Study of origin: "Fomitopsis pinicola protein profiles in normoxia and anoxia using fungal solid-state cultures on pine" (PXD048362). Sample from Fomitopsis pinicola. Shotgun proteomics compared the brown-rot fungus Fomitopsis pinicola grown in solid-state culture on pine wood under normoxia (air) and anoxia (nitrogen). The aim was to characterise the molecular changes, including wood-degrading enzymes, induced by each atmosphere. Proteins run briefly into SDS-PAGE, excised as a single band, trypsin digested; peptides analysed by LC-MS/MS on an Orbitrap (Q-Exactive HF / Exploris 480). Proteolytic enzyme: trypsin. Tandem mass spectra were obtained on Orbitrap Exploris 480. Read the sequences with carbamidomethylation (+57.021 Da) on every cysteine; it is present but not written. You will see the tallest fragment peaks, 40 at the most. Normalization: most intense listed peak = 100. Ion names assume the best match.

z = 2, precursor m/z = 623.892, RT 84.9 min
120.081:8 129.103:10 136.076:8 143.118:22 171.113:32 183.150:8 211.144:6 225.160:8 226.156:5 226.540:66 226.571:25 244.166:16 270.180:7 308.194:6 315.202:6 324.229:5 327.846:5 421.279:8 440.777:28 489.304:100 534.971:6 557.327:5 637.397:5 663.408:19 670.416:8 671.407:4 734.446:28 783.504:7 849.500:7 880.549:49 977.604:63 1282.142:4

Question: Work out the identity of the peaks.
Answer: 244.166 [y2 +PK]; 315.202 [y3 +A]; 557.327 [y5 +LE]; 670.416 [y6 +L]; 783.504 [y7 +L]; 880.549 [y8 +P]; 440.777 [y8++]; 977.604 [y9 +P]; 489.304 [y9++]; 171.113 [b2 +GL]; 270.180 [b3 +V]; 129.103 [y1-H2O]; 226.156 [y2-H2O]; 143.118 [a2]; 183.150 [internal PL-CO]; 211.144 [internal PL]; 308.194 [internal PPL]; 324.229 [internal PLL]; 421.279 [internal PPLL]; 663.408 [internal PPLLLE]

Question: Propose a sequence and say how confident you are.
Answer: GLVPPLLLEAPK - 99%